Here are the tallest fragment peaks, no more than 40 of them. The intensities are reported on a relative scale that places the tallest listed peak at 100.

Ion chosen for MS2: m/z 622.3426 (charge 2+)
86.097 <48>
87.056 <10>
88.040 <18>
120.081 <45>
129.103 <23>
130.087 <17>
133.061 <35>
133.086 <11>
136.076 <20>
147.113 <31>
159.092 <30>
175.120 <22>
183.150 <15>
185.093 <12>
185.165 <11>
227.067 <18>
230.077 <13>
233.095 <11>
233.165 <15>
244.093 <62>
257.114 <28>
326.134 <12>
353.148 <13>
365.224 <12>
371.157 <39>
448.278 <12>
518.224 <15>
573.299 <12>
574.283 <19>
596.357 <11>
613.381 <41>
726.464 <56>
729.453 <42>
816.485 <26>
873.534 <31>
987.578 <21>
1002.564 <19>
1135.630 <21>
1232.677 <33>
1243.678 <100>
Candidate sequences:
1. [Formyl]-LDNFINRPVK (90%)
Formula: C56H90N16O16
Theoretical neutral mass: 1242.6721 Da
Mass error: -1.1 ppm
Organism: Escherichia coli
Fragment annotation: 1243.678 = prec | 726.464 = y6 | 86.097 = immonium L/I | 120.081 = immonium F | 613.381 = y5 | 371.157 = b3 | 873.534 = y7 | 147.113 = y1 | 257.114 = b2 | 129.103 = y1-H2O | 987.578 = y8 | 88.040 = immonium D | 130.087 = y1-NH3 | 518.224 = b4 | 353.148 = b3-H2O | 596.357 = y5-NH3 | 87.056 = immonium N

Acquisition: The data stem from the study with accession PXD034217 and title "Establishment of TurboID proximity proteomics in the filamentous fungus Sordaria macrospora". The sample was taken from Sordaria macrospora. Sample details: material: mycelium; medium: Sordaria Westergaard's medium with 50 nM biotin and 40 mg/L arginine; time: 4 days growth; treatment: biotin boost 10 µM, 30 min; extract: biotin affinity purification (Strep-Tactin). Enzyme used for proteolysis: trypsin. Instrument = Q Exactive HF. Peaks come from MaxQuant's processed lists, in which most multiply charged fragments are given as 1+.